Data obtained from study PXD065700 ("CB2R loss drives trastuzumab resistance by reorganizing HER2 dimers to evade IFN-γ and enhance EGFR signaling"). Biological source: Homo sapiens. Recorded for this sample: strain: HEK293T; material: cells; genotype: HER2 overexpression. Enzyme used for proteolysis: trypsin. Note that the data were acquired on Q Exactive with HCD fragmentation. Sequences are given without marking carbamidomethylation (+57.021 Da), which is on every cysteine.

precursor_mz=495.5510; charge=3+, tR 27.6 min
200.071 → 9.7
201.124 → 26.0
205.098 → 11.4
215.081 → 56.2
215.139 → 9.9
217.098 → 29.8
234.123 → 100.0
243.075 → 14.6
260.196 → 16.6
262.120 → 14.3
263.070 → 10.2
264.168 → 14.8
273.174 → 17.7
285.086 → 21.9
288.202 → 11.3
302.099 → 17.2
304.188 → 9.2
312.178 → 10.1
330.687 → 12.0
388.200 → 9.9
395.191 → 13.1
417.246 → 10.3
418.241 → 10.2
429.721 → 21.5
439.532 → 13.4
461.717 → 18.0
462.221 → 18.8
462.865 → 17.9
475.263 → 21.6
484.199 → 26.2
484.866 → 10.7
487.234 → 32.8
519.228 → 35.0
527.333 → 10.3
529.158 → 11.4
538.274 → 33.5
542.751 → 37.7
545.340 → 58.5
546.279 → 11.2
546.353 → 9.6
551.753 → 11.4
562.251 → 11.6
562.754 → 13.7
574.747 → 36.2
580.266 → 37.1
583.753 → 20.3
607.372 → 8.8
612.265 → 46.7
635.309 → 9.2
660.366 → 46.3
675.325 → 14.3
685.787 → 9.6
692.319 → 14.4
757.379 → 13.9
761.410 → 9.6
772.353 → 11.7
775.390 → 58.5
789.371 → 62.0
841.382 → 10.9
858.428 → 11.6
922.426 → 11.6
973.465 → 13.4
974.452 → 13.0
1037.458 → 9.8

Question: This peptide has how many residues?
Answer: Its length is 12 residues.

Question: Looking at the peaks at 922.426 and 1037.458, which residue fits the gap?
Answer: Taking the difference yields 115.032, in agreement with aspartate (D), residue mass 115.027.

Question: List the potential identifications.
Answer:
#1 NFGEDM(ox)DDERLK (confident)

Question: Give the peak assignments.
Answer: 205.098 int(FG), 234.123 a2, 260.196 y2, 262.120 b2, 263.070 int(DM(ox)), 264.168 y4-H2O++, 273.174 y4++, 302.099 int(GED), 330.687 y5++, 388.200 y6++, 429.721 y7-CH4SO++, 461.717 y7++, 462.221 y7++ iso1, 487.234 y8-CH4SO++, 519.228 y8++, 527.333 y4-H2O, 545.340 y4, 551.753 y9-CH4SO++, 574.747 y9-H2O++, 580.266 y10-CH4SO++, 583.753 y9++, 612.265 y10++, 660.366 y5, 757.379 y6-H2O, 775.390 y6, 858.428 y7-CH4SO, 922.426 y7, 1037.458 y8

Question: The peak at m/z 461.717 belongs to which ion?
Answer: At m/z 461.717 the ion is y7++, which denotes the last 7 residues (MDDERLK), charge 2+.

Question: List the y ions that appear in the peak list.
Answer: y2, y4, y5, y6, y7, y8, y9 and y10.